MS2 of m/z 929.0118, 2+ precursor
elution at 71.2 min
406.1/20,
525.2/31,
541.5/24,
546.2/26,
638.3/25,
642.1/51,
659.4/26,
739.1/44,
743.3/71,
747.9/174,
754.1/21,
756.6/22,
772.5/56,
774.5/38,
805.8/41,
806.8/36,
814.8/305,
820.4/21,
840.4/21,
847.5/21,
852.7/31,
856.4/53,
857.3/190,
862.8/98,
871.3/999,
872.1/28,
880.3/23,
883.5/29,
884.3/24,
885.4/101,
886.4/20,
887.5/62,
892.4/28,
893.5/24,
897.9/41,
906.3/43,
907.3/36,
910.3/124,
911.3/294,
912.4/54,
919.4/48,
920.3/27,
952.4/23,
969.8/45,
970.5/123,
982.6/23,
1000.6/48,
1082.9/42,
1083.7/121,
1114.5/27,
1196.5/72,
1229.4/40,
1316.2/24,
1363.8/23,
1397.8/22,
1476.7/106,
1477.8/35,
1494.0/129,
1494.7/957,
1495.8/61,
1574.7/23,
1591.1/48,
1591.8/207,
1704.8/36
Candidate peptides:
* DLK(+6.02)PSNLLLNTTC(+57.02)DLK(+6.02), 50%
* DLK(+6.02)PSNLLINTTC(+57.02)DLK(+6.02), 50%
Leucine and isoleucine cannot be told apart here.
Measured neutral mass: 1856.009 Da
Ions assigned, taking the likeliest candidate:
- y5, 642.1
- y6, 743.3
- y7, 857.3
- y8, 970.5
- y9, 1083.7
- y12, 1397.8
- y13, 1494.7
- y13++, 747.9
- y14++, 814.8
- y15++, 871.3
- b7, 774.5
- b8, 887.5
- b9, 1000.6
- b10, 1114.5
- b13, 1476.7
- b14, 1591.8
- b15, 1704.8
- y7-NH3, 840.4
- y8-H2O, 952.4
- b9-H2O, 982.6
- b14-NH3, 1574.7
- y13 13C, 1495.8

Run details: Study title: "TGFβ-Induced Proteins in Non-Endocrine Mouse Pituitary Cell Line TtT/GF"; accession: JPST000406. The sample comes from Mus musculus. Recorded for this sample: strain: TtT/GF; material: cultured cells; silac mix: vehicle (light) and TGFβ (heavy); fraction: fraction 10. The enzyme used for digestion was trypsin. The mass spectrometer used for acquisition was LTQ Orbitrap. The fragment scans are low resolution (about ±0.5 m/z).